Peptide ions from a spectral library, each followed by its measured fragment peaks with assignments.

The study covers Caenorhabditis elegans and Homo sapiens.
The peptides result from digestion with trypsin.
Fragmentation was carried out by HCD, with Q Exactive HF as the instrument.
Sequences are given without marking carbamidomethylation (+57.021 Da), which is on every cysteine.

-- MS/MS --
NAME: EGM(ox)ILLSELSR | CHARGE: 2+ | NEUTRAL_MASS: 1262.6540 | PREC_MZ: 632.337
101.072;18,102.055;33 [a1],104.053;13 [imm. M],105.066;5,110.072;22
112.087;5 [imm. R-NH3],116.017;7,120.048;9,120.081;48,126.055;5
127.087;5,129.103;26,130.086;22,133.043;9,136.076;42
141.066;8,141.102;5,143.118;8,147.113;38,155.081;6
157.134;5,158.092;6 [y1-NH3],159.077;6 [a2],159.092;11,173.129;14
175.119;31 [y1],183.149;9,185.165;5,186.124;7,187.071;12 [b2]
187.144;8,197.128;7,199.180;9,201.124;21,205.064;8
210.048;6,211.144;6,215.138;9,216.097;8,217.081;5
223.108;7,224.103;6,227.175;7,233.130;13,240.097;8
243.134;9,252.098;9,256.166;9,257.124;5,258.146;5
260.196;7,261.125;7,262.151;9 [y2],270.108;6 [b3-CH4SO],284.161;10
316.096;100 [b3-H2O],316.129;6,318.147;5 [internal-GM(ox)I],322.145;7,330.167;6 [internal-LSE]
334.107;44 [b3],337.186;9,373.151;15,375.235;17 [y3],401.186;39
402.172;6,404.196;7,411.695;8,427.195;23,429.182;18 [b4-H2O]
447.190;8 [b4],456.178;5,460.221;26,504.277;10 [y4],516.250;6
522.236;6,562.263;12,571.320;7,574.264;14,589.826;5
591.309;61 [y5],600.334;5 [precursor-CH4SO++],643.287;12,686.356;10,704.394;84 [y6]
725.330;8,734.293;18,750.342;7,757.380;7,817.481;68 [y7]
819.389;13,820.378;6,822.384;21,847.380;10,858.435;7
919.435;21,930.563;24 [y8],948.427;13,976.428;12,977.416;5
Chance of being right: 99%

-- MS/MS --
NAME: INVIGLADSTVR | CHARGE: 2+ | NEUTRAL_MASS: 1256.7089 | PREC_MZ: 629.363
87.100;1,90.934;1,90.941;1,110.072;1,120.081;6
129.102;2,136.076;2,141.102;2,143.118;2 [internal-IG-CO],147.113;2
158.093;1 [y1-NH3],169.097;1,171.113;2 [internal-IG],171.150;9,175.119;12 [y1]
183.113;6 [internal-TV-H2O],183.150;2,185.128;1 [internal-LA],185.165;5 [internal-VI-CO],186.124;8 [internal-NV-CO]
187.143;1,189.088;1 [internal-ST],199.144;2,199.179;1,200.139;6 [a2]
201.123;2 [internal-TV],210.043;1,210.064;1,211.108;9 [b2-NH3],211.144;1
213.160;2 [internal-VI],214.119;6 [internal-NV],215.139;2,219.150;1,228.134;100 [b2]
257.162;1 [y2-NH3],270.146;1,270.181;2 [internal-VIG],274.187;1 [y2],282.181;6
284.160;1,285.156;2,299.209;3 [a3],310.176;1 [b3-NH3],327.203;33 [b3]
327.247;1,341.218;1,358.212;1 [y3-NH3],367.199;1,375.235;2 [y3]
384.225;2 [internal-NVIG],395.265;5,412.292;1,452.293;1,462.267;23 [y4]
474.282;2,480.282;1 [b5-NH3],568.300;5,568.808;1,577.295;5 [y5]
648.332;12 [y6],717.369;1,761.418;7 [y7],774.414;1,800.425;1 [y8-H2O]
801.406;2 [y8-NH3],818.438;60 [y8],854.432;2,925.466;2,931.522;35 [y9]
1030.590;14 [y10],1135.595;4,1144.649;4,1155.607;2
Chance of being right: 99%

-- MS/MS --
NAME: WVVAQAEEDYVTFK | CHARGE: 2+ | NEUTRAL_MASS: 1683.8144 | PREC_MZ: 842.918
120.081;52 [imm. F],127.086;5,129.066;10,129.102;33 [y1-H2O],130.050;6
130.065;16,130.087;23 [y1-NH3],132.081;7,133.061;8,136.065;5
136.076;53 [imm. Y],143.118;12 [internal-VA-CO],147.076;9,147.113;35 [y1],155.081;9
156.077;5,157.134;8,158.092;6,159.078;5,159.092;31 [imm. W]
159.113;6,169.097;8,169.133;10,170.060;8,171.078;6
171.113;12 [internal-VA],173.092;9,173.129;14 [internal-VT-CO],175.120;29,183.113;8 [internal-VT-H2O]
183.150;9,185.129;7,185.165;16,186.127;13,187.087;8
187.108;10,187.145;10,197.128;7,199.108;7,199.144;8 [internal-VV]
199.181;14,200.103;10 [internal-AQ],200.139;10,201.123;20 [internal-VT],210.061;6
211.144;6,213.088;6,213.140;6,213.160;9,215.139;10
216.098;8,217.137;19,226.120;8,227.103;7,227.176;7
228.135;6,229.118;9,230.078;8,230.115;5,234.145;6
235.107;7,240.133;7,241.133;26,242.149;6,243.135;6
244.094;5,244.165;6,245.078;5 [internal-ED],245.131;13,251.102;6
258.161;100 [a2],259.092;11 [internal-EE],261.159;7,263.139;6 [internal-YV],269.127;7
283.141;5,286.155;73 [b2],294.182;10 [y2],299.172;10 [internal-VAQ],326.173;6
340.200;7,374.172;6,385.221;13 [b3],395.232;20 [y3],494.300;9 [y4]
503.217;6,539.280;9,606.284;5 [y10-H2O++],657.356;11 [y5],1030.481;12 [y8]
1065.522;5,1082.549;11,1101.522;18 [y9],1184.558;5,1211.566;5 [y10-H2O]
1212.537;7 [y10-NH3],1229.566;6 [y10],1300.604;17 [y11],1399.654;13 [y12],1400.679;7
Chance of being right: 99%